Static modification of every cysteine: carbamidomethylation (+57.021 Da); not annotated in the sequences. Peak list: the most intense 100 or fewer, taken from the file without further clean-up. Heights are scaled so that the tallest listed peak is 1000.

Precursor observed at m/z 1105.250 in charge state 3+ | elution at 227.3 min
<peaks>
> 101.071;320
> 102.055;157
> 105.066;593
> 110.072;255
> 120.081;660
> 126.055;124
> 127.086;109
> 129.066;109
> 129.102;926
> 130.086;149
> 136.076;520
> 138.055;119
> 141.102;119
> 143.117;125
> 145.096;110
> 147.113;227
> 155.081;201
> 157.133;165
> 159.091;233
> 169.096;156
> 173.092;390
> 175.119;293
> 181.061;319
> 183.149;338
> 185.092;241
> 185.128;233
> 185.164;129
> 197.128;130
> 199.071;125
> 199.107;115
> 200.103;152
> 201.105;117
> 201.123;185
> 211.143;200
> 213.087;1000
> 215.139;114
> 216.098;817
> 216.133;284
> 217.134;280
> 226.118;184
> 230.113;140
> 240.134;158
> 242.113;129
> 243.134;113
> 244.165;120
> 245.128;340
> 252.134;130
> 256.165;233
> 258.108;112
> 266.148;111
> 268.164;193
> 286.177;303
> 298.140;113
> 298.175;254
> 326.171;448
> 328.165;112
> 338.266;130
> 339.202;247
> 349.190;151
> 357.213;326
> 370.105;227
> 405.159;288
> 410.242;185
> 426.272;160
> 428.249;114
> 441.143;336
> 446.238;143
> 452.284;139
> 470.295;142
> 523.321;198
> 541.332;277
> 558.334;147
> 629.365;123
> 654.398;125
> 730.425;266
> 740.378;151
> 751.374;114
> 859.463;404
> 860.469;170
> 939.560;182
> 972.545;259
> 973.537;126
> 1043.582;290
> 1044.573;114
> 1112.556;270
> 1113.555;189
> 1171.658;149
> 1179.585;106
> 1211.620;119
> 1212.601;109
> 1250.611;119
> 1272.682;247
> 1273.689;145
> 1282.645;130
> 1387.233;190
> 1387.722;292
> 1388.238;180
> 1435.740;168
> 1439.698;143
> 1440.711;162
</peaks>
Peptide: SQPDLPISKIDQWLEQYTQAIETAGRTPK
Confidence: very likely, 90%
PTMs: none; Theoretical neutral mass: 3312.6990 Da; Matched intensity: 33%; Cleavages seen: 12 of 28; From protein: Lymphocyte-specific protein 1 (LSP1, P33241); Residues: 218-246; Observed mass: 3312.728 Da; Order not fixed by the main ion series: S1-Q2, P3-L5, P6-Q16, T18-Q19, G25-T27
Interpreted peaks: y1-H2O (129.102) | b2 (216.098) | immonium Y (136.076) | int. PDL (326.171) | y8 (859.463) | int. KID (357.213) | immonium Q (101.071) | y10 (1043.582) | y7 (730.425) | y9 (972.545) | int. PIS (298.175) | y12 (1272.682) | immonium W (159.091) | y1 (147.113) | y24^2 (1387.233) | y8+i (860.469) | y13 (1435.740) | int. PISK (426.272) | immonium E (102.055) | y1-NH3 (130.086) | y5 (558.334) | y12+i (1273.689) | int. TAG (230.113) | b2-NH3 (199.071) | y6 (629.365) | y2 (244.165)

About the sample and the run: Taxonomy: Homo sapiens. Sample details: material: peripheral blood mononuclear cells; treatment: inflammatory stimulation; extract: nuclear proteins; method: Q Exactive LC-MS/MS. Digest: trypsin. Fragmentation was carried out by HCD.